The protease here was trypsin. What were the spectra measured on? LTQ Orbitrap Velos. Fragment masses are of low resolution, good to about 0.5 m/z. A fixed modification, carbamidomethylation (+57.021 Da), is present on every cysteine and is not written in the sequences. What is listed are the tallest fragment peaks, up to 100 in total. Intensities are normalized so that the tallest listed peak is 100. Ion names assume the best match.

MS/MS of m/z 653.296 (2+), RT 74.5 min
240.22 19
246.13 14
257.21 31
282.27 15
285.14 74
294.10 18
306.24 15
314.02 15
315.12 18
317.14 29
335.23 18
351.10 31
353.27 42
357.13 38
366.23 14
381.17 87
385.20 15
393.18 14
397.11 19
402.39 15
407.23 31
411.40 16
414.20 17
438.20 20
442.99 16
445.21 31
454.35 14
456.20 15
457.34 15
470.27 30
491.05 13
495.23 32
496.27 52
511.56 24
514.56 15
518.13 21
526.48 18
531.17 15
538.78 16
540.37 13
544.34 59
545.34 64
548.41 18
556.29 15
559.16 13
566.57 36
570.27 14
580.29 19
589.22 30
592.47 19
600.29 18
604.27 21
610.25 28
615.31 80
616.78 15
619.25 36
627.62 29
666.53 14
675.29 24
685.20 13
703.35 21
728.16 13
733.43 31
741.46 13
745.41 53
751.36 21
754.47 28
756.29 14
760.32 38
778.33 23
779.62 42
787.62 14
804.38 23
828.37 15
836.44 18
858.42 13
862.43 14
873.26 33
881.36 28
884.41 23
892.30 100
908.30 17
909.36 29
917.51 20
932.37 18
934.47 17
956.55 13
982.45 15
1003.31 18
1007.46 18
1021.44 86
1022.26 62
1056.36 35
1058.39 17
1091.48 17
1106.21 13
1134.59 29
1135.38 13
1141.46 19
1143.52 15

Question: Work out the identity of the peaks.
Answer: y2 +M[+15.9949]K (294.10); y3 +S (381.17); y4 +Y (544.34); y5 +A (615.31); y6 +Y (778.33); y7 +N (892.30); y8 +E (1021.44); y9 +L (1134.59); b3 +NGL (285.14); b4 +E (414.20); b4-NH3 (397.11); b10-H2O (1141.46); a3 (257.21); y8 13C (1022.26)

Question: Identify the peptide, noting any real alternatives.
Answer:
1. NGLENYAYSM[+15.9949]K, probability 0.99

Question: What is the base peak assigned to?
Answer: The identity of the m/z 892.30 peak is y7: the last 7 residues (NYAYSMK), charge 1+.